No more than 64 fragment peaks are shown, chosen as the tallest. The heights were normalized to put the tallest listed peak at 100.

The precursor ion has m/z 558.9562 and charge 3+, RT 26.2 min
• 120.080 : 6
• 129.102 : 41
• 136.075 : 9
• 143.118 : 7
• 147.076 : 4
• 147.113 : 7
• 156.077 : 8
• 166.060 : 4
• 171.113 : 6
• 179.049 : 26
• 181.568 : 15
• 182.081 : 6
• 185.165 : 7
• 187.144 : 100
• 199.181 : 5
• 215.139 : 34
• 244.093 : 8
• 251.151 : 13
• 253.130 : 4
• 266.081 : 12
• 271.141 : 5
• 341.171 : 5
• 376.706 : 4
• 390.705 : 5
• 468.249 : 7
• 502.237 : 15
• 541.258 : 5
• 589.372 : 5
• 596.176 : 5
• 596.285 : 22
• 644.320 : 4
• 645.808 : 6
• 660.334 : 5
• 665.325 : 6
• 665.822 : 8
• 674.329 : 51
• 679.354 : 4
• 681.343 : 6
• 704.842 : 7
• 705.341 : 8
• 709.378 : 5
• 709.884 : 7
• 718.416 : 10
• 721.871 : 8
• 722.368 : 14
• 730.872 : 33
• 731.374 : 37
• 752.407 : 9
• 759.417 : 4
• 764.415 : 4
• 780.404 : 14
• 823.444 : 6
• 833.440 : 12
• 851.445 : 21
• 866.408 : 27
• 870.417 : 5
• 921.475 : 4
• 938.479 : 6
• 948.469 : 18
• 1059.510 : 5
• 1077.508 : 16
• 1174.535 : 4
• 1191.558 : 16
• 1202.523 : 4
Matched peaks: 147.11 y1 +K; 589.37 y5; 718.42 y6 +E; 833.44 y7 +D; 948.47 y8 +D; 1077.51 y9 +E; 1191.56 y10 +N; 596.29 y10²⁺; 645.81 y11²⁺ +V; 674.33 y12²⁺ +G; 730.87 y13²⁺ +L; 215.14 b2 +TL; 129.10 y1-H2O; 1059.51 y9-H2O; 1174.54 y10-NH3; 665.33 y12-H2O²⁺; 665.82 y12-NH3²⁺; 721.87 y13-H2O²⁺; 722.37 y13-NH3²⁺; 187.14 a2; 143.12 internal LG-CO; 171.11 internal LG; 244.09 internal NE; 271.14 internal GVN; 731.37 y13²⁺ isotope
First choice: TLLGVNEDDEGEKKK [99%]
Modifications: none
Calculated mass: 1673.8472 Da
Protein match: Plasma membrane calcium-transporting ATPase 4 (ATP2B4, P23634)
Species: Homo sapiens
Cleavage: one end was not made by the enzyme

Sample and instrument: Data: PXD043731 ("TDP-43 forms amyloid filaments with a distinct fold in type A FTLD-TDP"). The specimen is from Homo sapiens. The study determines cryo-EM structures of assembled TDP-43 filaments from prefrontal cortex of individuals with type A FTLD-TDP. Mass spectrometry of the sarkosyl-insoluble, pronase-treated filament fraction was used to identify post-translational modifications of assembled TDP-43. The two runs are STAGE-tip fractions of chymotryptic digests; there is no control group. Digestion: chymotrypsin. Data were collected with HCD fragmentation on Orbitrap Eclipse.